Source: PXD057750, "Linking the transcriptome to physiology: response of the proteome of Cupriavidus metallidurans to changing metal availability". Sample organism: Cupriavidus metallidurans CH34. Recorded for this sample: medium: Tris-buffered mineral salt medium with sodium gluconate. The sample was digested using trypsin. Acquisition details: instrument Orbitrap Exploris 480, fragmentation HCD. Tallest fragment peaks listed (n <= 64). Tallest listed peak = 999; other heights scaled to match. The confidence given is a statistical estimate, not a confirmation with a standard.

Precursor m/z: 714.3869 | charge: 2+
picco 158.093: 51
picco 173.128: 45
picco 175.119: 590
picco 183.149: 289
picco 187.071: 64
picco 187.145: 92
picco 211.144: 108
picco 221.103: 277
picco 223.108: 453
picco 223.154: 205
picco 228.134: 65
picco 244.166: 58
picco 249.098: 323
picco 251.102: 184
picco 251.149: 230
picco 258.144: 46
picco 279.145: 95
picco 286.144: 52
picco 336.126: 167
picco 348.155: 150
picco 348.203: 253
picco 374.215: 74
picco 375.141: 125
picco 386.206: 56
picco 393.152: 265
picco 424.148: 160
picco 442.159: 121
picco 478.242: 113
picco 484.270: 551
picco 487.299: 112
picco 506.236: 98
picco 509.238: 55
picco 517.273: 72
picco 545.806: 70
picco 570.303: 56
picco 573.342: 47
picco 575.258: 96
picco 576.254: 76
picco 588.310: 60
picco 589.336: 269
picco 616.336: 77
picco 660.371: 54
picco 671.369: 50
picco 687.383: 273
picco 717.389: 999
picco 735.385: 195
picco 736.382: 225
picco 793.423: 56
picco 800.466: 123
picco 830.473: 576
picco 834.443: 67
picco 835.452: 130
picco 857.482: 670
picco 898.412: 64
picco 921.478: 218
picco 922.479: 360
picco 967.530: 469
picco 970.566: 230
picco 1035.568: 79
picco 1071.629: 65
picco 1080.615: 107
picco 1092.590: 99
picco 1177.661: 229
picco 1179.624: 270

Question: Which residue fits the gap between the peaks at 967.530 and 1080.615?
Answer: The gap equals 113.085 and corresponds to leucine or isoleucine (L/I), which has a residue mass of 113.084.

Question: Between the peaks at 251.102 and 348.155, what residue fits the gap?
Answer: The gap amounts to 97.053; the matching residue is proline (P) at residue mass 97.053.

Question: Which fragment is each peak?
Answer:
y1-NH3: 158.093
y1: 175.119
int PI-CO: 183.149
int PI: 211.144
a2: 223.108
int IH-CO: 223.154
b2: 251.102
int IH: 251.149
int IGS: 258.144
b3: 348.155
int PIH: 348.203
y3-NH3: 386.206
y9++: 484.270
y11++: 589.336
y6: 660.371
y7: 717.389
y8: 830.473
y9: 967.530
y10: 1080.615
y11: 1177.661

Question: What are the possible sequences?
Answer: SYPIHIGSGLLDR
Confidence in the match: confident, 99%
Other candidates: none

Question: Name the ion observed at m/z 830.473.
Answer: Peak m/z 830.473 -> y8: the last 8 residues (IGSGLLDR), charge 1+.

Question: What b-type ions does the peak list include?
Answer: b2 and b3.